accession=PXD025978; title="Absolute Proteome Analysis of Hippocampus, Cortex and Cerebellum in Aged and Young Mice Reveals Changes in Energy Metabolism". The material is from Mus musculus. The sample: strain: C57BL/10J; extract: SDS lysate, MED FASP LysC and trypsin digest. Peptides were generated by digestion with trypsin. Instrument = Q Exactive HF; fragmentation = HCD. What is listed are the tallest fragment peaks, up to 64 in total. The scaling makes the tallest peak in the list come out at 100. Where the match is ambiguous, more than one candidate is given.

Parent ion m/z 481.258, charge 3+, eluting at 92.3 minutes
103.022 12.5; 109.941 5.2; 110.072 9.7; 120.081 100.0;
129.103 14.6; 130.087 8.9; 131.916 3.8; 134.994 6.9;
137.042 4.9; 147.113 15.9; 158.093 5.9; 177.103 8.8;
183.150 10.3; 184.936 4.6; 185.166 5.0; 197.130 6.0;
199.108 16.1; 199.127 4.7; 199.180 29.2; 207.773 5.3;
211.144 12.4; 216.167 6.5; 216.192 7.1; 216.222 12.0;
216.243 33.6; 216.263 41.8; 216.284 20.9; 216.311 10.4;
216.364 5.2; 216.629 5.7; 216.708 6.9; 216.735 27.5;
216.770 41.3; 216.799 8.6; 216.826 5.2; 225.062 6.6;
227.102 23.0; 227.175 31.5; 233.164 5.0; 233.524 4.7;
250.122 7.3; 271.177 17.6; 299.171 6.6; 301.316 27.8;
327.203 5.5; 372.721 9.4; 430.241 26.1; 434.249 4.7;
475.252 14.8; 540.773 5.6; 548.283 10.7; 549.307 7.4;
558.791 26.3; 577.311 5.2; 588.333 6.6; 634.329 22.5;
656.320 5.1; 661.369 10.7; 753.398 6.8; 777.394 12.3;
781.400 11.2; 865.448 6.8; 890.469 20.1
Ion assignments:
  147.113 y1
  250.122 y2
  434.249 y4
  548.283 y5
  661.369 y6
  865.448 y8
  430.241 b4
  577.311 b5
  634.329 b6
  781.400 b7
  129.103 y1-H2O
  130.087 y1-NH3
  475.252 parent-H2O+++
  299.171 internal LNA
  120.081 immonium F
Candidate: RTTAFGFLNALCK
Confidence in the match: 0.99
PTMs: none | Chemical formula: C65H104N18O17S | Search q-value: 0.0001 | Species: Mus musculus | Measured neutral mass: 1440.752 Da | Order not fixed by the main ion series: R1-A4, A10-L11